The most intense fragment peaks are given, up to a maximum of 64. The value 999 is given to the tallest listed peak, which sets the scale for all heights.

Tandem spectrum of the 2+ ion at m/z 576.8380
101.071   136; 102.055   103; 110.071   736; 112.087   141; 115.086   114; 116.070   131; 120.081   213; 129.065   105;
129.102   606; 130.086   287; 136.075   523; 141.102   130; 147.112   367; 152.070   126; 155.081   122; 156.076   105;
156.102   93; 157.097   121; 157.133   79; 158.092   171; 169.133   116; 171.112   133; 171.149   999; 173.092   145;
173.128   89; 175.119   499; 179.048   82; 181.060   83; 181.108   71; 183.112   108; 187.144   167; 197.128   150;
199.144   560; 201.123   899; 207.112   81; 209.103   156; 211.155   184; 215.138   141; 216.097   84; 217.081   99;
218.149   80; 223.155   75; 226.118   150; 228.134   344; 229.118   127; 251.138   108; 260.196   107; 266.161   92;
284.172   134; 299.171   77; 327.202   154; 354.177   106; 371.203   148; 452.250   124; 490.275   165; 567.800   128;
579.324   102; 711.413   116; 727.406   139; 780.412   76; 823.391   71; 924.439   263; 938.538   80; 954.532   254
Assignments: none
Candidates, best first: not identified
Precursor neutral mass: 1151.661 Da

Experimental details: The digestion used trypsin. Measured on Q Exactive (HCD).